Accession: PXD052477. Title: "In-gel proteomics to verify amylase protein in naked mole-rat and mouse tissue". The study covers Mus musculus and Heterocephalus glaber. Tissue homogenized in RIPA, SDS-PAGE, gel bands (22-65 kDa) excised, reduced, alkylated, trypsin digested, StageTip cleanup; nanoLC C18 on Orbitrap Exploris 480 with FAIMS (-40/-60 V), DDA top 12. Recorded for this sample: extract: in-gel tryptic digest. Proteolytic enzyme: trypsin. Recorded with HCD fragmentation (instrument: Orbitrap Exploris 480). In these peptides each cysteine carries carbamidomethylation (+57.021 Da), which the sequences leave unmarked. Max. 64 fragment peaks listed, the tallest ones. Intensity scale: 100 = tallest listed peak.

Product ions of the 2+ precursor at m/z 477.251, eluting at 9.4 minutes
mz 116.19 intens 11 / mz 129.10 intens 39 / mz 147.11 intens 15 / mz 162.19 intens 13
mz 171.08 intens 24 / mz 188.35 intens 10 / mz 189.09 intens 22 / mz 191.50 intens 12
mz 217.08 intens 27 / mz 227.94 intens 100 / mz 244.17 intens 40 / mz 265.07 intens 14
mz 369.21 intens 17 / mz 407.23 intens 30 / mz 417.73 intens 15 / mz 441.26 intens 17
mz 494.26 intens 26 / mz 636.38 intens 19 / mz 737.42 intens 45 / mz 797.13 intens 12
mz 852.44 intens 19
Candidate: TDTTKYPK
Certainty: firm, 99%
Calculated monoisotopic mass: 952.4866 Da | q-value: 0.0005 | Order not fixed by the main ion series: T4-K5
Peak identities: 147.11 = y1; 244.17 = y2; 407.23 = y3; 636.38 = y5; 737.42 = y6; 369.21 = y6 2+; 852.44 = y7; 217.08 = b2; 129.10 = y1-H2O; 417.73 = y7-H2O 2+; 189.09 = a2